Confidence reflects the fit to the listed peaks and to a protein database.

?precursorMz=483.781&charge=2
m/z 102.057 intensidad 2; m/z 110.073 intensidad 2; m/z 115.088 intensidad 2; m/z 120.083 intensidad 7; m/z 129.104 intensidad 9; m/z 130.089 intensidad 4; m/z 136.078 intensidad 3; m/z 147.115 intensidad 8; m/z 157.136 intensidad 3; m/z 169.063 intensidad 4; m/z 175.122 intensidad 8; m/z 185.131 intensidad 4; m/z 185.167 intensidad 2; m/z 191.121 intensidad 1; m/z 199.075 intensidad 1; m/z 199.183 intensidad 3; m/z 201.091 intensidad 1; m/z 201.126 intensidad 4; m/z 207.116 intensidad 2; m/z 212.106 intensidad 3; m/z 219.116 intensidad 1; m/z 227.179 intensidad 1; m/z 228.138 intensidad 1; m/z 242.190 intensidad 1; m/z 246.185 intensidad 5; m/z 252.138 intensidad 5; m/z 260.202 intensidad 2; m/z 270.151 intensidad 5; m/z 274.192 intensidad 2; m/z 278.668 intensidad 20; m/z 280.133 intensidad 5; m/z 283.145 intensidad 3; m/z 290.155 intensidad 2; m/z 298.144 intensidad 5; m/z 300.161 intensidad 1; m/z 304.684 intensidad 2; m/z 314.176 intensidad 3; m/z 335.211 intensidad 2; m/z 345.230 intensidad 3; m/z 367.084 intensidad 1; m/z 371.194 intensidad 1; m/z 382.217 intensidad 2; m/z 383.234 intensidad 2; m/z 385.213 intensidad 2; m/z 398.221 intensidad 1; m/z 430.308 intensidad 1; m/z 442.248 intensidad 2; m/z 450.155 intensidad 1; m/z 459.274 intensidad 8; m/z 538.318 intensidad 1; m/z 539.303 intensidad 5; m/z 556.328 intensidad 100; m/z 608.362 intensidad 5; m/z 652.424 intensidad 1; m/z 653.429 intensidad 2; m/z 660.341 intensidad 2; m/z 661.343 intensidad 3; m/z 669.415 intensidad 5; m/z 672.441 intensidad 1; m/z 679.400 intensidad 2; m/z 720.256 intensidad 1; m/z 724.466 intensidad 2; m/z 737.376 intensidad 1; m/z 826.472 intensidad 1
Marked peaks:
y(1)+	175.12
y(2)+	274.19
y(3)+	345.23
y(4)+	459.27
y(5)+	556.33
y(5)++	278.67
y(6)+	669.42
y(6)++	335.21
b(2)+	199.08
b(3)+	298.14
y(4)-NH3+	442.25
y(5)-NH3+	539.30
b(3)-H2O+	280.13
a(3)+	270.15
internal PN	212.11
internal PNA	283.15
internal PNAV	382.22
imm(E)	102.06
Top candidate: [Glu->pyro-Glu]-ESVLPNAVR (70%)
Precursor neutral mass: 965.547 Da

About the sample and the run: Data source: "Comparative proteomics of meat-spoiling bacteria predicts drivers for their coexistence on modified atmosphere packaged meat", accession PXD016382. Sample conditions: material: bacterial cells; medium: meat simulation medium; time: exponential growth phase. The protein sample was treated with trypsin for digestion. Instrument: Q Exactive HF-X; fragmentation: HCD.